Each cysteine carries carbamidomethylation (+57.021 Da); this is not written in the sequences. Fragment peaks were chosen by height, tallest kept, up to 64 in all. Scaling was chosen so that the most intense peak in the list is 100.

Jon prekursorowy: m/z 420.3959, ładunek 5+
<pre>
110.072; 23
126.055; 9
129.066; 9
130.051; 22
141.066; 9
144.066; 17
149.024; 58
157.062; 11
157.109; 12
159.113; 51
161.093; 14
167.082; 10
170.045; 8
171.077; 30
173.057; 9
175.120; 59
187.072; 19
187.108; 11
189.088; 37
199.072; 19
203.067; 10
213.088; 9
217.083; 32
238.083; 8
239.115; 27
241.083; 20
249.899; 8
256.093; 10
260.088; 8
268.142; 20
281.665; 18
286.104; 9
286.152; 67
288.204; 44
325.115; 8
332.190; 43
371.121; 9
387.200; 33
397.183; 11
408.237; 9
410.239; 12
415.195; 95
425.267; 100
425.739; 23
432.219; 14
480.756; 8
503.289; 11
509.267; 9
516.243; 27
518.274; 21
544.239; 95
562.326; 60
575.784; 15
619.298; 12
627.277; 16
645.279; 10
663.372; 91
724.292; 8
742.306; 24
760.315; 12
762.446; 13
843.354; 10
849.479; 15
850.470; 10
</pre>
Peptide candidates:
1) REEQ(deam)TDTSDGESVTHHIR	99%
Explained intensity: 80%
Protein match: Guanine nucleotide-binding protein-like 1 (GNL1, P36915)
Marked peaks:
110.07,Imm-H
157.11,y_1-18
159.11,internal SV-28
161.09,internal TS-28
171.08,internal TS-18
173.06,internal DG
175.12,y_1
187.07,internal GE
187.11,internal SV
189.09,internal TS
199.07,internal TD-18
203.07,internal SD
217.08,internal TD
239.12,internal TH
260.09,internal SDG
268.14,b_2-18
281.67,y_4(2+)
286.15,b_2
288.20,y_2
332.19,y_5(2+)
387.20,a_3
397.18,b_3-18
408.24,y_3-17
415.20,b_3
425.27,y_3
480.76,y_8-18(2+)
509.27,y_9-18(2+)
516.24,a_4
518.27,y_9(2+)
544.24,b_4
562.33,y_4
575.78,y_10(2+)
619.30,y_11(2+)
627.28,b_5-18
645.28,b_5
663.37,y_5
742.31,b_6-18
760.32,b_6
762.45,y_6
843.35,b_7-18
849.48,y_7

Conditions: Species sampled: Homo sapiens. Peptides were generated by digestion with trypsin. Fragmentation: HCD.